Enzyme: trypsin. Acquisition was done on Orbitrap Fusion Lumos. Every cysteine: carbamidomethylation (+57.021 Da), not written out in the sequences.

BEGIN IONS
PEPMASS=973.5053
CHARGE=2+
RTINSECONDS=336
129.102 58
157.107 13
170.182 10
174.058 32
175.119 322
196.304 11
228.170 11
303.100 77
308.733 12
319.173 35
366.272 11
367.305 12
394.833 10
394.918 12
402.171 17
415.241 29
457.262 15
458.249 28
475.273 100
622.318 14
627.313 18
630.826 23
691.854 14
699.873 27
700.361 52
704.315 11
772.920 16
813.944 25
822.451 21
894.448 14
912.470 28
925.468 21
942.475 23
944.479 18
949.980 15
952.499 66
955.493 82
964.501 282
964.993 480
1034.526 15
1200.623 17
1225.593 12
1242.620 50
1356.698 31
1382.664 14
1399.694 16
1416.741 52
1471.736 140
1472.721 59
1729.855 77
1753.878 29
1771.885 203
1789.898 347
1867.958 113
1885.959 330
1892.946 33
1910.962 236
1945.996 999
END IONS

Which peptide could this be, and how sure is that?
(ac)-MEVKPPPGRPQPDSGRR
P(correct): 0.99

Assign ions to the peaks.
175.119 -> y1, 475.273 -> y4, 912.470 -> y8, 1416.741 -> y13, 772.920 -> y14^2+, 822.451 -> y15^2+, 174.058 -> b1, 303.100 -> b2, 402.171 -> b3, 627.313 -> b5, 1034.526 -> b9, 1356.698 -> b12, 1471.736 -> b13, 1771.885 -> b16, 157.107 -> y1-H2O, 457.262 -> y4-H2O, 458.249 -> y4-NH3, 894.448 -> y8-H2O, 1399.694 -> y13-NH3, 699.873 -> y13-H2O^2+, 700.361 -> y13-NH3^2+, 813.944 -> y15-NH3^2+, 1242.620 -> b11-NH3, 1753.878 -> b16-H2O, 964.501 -> p-H2O^2+, 964.993 -> p-NH3^2+, 1945.996 -> p, 228.170 -> internal VK

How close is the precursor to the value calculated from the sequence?
m/z (calc) = 973.5049; error = +0.4 ppm.

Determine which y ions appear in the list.
y1, y4, y8, y13, y14 and y15.